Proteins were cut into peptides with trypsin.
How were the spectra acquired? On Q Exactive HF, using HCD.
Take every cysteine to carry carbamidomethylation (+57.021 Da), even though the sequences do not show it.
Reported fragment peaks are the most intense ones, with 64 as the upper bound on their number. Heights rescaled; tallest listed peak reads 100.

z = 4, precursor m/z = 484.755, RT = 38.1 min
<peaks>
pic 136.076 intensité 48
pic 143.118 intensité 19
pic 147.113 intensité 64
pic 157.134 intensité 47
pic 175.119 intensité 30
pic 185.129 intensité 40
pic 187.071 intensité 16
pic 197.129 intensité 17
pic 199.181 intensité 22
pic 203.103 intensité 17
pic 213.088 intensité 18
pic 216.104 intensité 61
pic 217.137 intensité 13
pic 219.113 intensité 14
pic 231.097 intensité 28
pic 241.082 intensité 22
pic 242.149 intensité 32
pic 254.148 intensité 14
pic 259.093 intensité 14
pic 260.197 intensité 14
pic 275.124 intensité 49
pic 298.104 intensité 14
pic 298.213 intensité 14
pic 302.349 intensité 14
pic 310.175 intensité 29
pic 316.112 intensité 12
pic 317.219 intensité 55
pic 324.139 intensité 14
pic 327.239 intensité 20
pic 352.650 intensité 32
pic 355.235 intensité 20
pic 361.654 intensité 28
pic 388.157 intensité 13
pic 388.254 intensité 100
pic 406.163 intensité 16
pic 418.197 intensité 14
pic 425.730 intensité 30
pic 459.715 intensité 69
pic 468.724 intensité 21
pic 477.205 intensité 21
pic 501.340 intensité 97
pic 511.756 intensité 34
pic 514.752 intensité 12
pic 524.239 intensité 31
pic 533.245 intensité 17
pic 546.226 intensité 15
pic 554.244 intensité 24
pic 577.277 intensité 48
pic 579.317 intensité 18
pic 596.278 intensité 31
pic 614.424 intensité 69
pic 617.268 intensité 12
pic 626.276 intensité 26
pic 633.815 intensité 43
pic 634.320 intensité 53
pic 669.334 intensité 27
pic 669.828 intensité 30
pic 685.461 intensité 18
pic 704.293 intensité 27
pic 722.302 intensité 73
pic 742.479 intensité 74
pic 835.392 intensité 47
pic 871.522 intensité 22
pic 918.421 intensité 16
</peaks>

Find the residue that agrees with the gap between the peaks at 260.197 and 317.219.
The residue mass of glycine (G) is 57.021, which matches the gap of 57.022.

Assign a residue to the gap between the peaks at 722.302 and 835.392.
Taking the difference yields 113.090, in agreement with leucine or isoleucine (L/I), residue mass 113.084.

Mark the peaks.
| m/z | ion |
|---|---|
| 147.113 | y1+ |
| 260.197 | y2+ |
| 317.219 | y3+ |
| 388.254 | y4+ |
| 501.340 | y5+ |
| 614.424 | y6+ |
| 685.461 | y7+ |
| 742.479 | y8+ |
| 871.522 | y9+ |
| 275.124 | b2+ |
| 406.163 | b3+ |
| 477.205 | b4+ |
| 722.302 | b7+ |
| 361.654 | b7++ |
| 835.392 | b8+ |
| 418.197 | b8++ |
| 468.724 | b9++ |
| 533.245 | b10++ |
| 626.276 | b12++ |
| 388.157 | b3-H2O+ |
| 546.226 | b5-H2O+ |
| 324.139 | b6-H2O++ |
| 704.293 | b7-H2O+ |
| 352.650 | b7-H2O++ |
| 918.421 | b9-H2O+ |
| 459.715 | b9-H2O++ |
| 524.239 | b10-H2O++ |
| 617.268 | b12-H2O++ |
| 157.134 | int(AL-CO) |
| 185.129 | int(AL) |
| 187.071 | int(EG) |
| 203.103 | int(TE-CO) |
| 213.088 | int(TE-H2O) |
| 231.097 | int(TE) |
| 241.082 | int(EE-H2O) |
| 242.149 | int(GAL) |
| 259.093 | int(EE) |
| 298.104 | int(EEG-H2O) |
| 298.213 | int(ALL) |
| 316.112 | int(EEG) |
| 355.235 | int(GALL) |

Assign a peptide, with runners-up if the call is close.
HHMASTGLTEEGALLAGIK [0.99]

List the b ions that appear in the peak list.
b2, b3, b4, b7, b8, b9, b10 and b12.